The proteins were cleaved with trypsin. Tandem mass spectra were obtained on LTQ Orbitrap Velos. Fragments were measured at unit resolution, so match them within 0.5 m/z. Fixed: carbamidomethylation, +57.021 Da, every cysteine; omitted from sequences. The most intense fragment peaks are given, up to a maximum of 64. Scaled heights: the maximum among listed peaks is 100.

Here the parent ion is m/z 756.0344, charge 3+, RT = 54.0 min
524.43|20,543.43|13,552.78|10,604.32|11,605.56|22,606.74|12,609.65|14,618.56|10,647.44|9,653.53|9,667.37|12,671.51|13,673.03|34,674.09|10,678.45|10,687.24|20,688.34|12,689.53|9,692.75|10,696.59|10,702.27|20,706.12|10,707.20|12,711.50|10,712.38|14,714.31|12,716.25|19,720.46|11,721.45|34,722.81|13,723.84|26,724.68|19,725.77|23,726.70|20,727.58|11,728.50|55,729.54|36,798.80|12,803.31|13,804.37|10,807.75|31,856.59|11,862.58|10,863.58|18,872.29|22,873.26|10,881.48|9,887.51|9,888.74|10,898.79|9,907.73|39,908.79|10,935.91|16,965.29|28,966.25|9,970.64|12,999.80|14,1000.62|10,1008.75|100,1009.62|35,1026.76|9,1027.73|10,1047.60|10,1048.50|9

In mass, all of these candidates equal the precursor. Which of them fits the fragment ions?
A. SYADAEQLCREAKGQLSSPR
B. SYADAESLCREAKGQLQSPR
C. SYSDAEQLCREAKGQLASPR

Chosen: C (SYSDAEQLCREAKGQLASPR). Per candidate, the matched b and y ions number 3 for A, 3 for B and 17 for C.

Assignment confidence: very strong
Peak identities:
543.43	y5
671.51	y6
673.03	y18+++
728.50	y7
807.75	y14++
856.59	y8
862.58	b15++
907.73	y16++
1008.75	y18++